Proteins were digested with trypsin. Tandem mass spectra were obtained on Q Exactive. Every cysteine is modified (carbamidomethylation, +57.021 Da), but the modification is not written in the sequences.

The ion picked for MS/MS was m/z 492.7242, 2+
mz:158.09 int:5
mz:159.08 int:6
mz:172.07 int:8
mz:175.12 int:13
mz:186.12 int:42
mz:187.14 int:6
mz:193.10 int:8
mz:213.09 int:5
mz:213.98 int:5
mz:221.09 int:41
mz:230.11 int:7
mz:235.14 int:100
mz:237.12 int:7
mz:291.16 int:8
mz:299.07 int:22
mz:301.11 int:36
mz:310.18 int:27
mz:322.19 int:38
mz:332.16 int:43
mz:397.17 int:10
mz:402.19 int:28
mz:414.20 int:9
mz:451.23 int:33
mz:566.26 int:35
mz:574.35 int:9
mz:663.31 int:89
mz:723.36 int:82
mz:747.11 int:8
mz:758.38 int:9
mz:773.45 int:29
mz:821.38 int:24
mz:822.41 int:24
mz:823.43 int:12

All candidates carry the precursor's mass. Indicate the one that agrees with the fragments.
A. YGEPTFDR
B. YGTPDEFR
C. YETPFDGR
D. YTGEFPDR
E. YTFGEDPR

Selected: B, YGTPDEFR. b and y ions matched in the spectrum: 3 for A, 8 for B, 2 for C, 4 for D and 2 for E.

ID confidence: near certain
Peaks accounted for: 175.12 y1 | 322.19 y2 | 451.23 y3 | 566.26 y4 | 663.31 y5 | 332.16 y5++ | 821.38 y7 | 221.09 b2 | 158.09 y1-NH3 | 402.19 y7-H2O++ | 193.10 a2 | 159.08 GT internal | 213.09 PD internal